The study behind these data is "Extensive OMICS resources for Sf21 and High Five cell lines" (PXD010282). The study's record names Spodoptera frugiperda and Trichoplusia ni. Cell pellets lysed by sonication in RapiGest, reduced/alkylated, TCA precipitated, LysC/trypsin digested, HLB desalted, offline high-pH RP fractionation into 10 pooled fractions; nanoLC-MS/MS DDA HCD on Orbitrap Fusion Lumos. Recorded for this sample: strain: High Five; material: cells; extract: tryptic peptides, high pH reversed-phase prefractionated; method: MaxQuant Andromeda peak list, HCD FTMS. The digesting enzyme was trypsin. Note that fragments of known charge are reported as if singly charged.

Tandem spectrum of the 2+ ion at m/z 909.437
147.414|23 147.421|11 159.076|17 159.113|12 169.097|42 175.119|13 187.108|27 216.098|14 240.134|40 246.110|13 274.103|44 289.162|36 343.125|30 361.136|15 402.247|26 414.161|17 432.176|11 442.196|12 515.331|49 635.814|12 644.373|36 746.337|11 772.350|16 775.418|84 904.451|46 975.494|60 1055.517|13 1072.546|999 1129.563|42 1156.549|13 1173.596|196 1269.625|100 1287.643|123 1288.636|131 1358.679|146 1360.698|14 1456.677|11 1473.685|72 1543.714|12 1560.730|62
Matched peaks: y1+ = 175.119 | y2+ = 289.162 | y3+ = 402.247 | y4+ = 515.331 | y5+ = 644.373 | y6+ = 775.418 | y7+ = 904.451 | y8+ = 975.494 | y9+ = 1072.546 | y10+ = 1173.596 | y11+ = 1287.643 | y12+ = 1358.679 | y13+ = 1473.685 | y14+ = 1560.730 | b2+ = 187.108 | b8+ = 746.337 | y9-NH3+ = 1055.517 | y11-H2O+ = 1269.625 | y11-NH3++ = 635.814 | y13-NH3+ = 1456.677 | y14-NH3+ = 1543.714 | y14-NH3++ = 772.350 | b2-H2O+ = 169.097 | b3-H2O+ = 240.134 | b5-H2O+ = 442.196 | a2+ = 159.113 | int. SA = 159.076 | int. NT = 216.098 | int. SAS = 246.110 | int. ASD = 274.103 | int. SASD = 361.136 | y11+ 13C = 1288.636
Best hit: VSASDANTPAEMELLNR (99%)
PTMs: none; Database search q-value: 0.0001; Observed mass: 1816.859 Da; Order not shown by the fragments: V1-S2